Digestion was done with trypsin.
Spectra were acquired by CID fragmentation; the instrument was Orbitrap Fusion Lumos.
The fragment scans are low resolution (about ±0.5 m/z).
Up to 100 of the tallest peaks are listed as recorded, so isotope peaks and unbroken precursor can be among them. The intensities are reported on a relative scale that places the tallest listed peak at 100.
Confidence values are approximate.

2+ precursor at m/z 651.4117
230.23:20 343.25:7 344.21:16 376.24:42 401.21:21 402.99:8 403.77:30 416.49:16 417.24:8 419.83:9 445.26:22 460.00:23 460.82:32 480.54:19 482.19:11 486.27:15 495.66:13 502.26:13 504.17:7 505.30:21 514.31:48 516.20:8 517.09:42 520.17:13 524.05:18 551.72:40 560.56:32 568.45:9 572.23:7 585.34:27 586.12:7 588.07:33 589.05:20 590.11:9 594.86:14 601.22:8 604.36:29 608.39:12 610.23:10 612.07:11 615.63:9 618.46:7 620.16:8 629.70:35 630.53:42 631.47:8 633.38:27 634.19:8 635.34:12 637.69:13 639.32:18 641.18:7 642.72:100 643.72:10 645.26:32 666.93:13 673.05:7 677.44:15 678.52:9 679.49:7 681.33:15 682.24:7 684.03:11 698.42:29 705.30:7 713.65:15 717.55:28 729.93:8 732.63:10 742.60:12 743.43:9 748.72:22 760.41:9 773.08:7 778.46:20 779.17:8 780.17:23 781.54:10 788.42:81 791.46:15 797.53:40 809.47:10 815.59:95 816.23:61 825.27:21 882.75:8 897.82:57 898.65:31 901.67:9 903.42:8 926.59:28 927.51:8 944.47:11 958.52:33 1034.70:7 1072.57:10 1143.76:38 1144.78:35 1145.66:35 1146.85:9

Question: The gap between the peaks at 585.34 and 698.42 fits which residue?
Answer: It works out to 113.08, which fits leucine or isoleucine (L/I) (residue mass 113.08).

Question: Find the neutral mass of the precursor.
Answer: Take the m/z, subtract 1.00728, multiply what remains by 2, and you get 1300.809 Da.

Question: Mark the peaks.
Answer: b1 = 344.21, y1 = 376.24, b2 = 401.21, a3 = 486.27, y2 = 505.30, b3 = 514.31, b4 = 585.34, y3 = 604.36, precursor-18^2 = 642.72, b5 = 698.42, y4 = 717.55, y5 = 788.42, b6 = 797.53, y6 = 901.67, b7 = 926.59, b7 13C = 927.51, y7 = 958.52

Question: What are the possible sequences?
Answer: [TMT6plex]-NGIALVEK[TMT6plex]
Probability: 99%

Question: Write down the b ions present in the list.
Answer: b1, b2, b3, b4, b5, b6 and b7.